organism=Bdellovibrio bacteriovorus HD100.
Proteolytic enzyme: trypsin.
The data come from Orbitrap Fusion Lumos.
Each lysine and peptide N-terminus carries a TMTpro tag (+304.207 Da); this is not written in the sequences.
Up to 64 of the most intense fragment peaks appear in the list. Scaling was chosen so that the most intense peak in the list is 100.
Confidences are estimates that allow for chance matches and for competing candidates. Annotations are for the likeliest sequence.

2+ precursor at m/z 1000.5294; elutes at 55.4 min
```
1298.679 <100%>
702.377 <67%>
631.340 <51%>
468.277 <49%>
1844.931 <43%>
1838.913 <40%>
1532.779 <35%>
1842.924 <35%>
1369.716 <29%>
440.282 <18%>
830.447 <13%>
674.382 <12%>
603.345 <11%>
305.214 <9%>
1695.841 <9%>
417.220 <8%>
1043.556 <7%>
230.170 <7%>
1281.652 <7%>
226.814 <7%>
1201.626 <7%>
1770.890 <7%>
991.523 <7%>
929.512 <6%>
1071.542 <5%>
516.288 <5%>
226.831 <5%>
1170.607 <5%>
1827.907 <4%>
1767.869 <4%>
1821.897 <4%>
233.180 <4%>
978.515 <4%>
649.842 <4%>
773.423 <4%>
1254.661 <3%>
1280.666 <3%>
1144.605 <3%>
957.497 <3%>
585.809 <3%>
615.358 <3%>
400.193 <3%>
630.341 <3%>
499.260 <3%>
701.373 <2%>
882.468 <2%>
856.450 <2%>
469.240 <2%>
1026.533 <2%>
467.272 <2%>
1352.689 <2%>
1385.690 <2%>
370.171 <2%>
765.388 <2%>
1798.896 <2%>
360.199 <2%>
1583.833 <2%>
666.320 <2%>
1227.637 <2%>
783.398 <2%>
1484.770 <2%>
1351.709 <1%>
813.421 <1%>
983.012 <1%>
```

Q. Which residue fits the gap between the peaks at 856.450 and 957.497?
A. The separation is 101.047, consistent with threonine (T) at residue mass 101.048.

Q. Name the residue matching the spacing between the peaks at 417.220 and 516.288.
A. The gap amounts to 99.068; the matching residue is valine (V) at residue mass 99.068.

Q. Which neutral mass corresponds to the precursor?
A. The neutral mass is 1999.044 Da, from (m/z − 1.00728) × 2.

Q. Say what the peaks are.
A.
305.214,cleaved tag
360.199,y3
370.171,int(PGTN)
400.193,y4-NH3
417.220,y4
440.282,a1
468.277,b1
469.240,int(PGTNV)
499.260,y5-NH3
516.288,y5
603.345,a2
615.358,y6
631.340,b2
649.842,y14 2+
674.382,a3
702.377,b3
773.423,y8
813.421,y9-NH3
830.447,y9
856.450,b5
929.512,y10
957.497,b6
991.523,prec-H2O 2+
1026.533,y11-NH3
1043.556,y11
1071.542,b7
1144.605,y12
1170.607,b8
1201.626,y13
1227.637,b9
1280.666,y14-H2O
1281.652,y14-NH3
1298.679,y14
1351.709,y15-H2O
1352.689,y15-NH3
1369.716,y15
1385.690,b11
1484.770,b12
1532.779,y16
1583.833,b13

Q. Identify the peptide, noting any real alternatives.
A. YYAPGTNVGGTVVGGQR
Est. probability: 0.99

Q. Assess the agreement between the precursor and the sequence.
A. By calculation the m/z is 1000.5297, which means an error of -0.3 ppm.

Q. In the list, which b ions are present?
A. b1, b2, b3, b5, b6, b7, b8, b9, b11, b12 and b13.

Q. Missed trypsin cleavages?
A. Zero missed sites.

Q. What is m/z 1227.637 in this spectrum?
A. The peak at m/z 1227.637 is b9: the first 9 residues (YYAPGTNVG), charge 1+.